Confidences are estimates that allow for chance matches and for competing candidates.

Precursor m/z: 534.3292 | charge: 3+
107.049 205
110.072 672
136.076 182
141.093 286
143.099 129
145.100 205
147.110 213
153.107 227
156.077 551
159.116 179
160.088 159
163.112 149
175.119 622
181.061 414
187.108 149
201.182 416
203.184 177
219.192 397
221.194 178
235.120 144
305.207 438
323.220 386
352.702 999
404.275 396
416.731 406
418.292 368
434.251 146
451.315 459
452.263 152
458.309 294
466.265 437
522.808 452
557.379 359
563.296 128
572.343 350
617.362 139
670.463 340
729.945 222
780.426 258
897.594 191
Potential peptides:
1. [iTRAQ8plex]-RAGDQVLVVIAR (prob. 99%)
Modified residues: an iTRAQ 8-plex tag on the N-terminus; Chemical formula: C63[13C]7H125N22[15N]O19; Error: -4.3 ppm; Backbone bonds with an ion: 6 of 11; Organism: Penaeus vannamei; Measured neutral mass: 1599.966 Da
Matched peaks: y1 = 175.119 | y4 = 458.309 | y5 = 557.379 | y6 = 670.463 | y8 = 897.594 | b4 2+ = 352.702 | b5 2+ = 416.731 | b6 2+ = 466.265 | b7 2+ = 522.808 | b8 2+ = 572.343

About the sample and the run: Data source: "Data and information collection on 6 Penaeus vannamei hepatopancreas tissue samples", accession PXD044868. The sample was prepared from Penaeus vannamei. Sample conditions: material: hepatopancreas; treatment: white spot syndrome virus infection; time: 12 h post infection. Digest: trypsin. Source instrument: Q Exactive HF.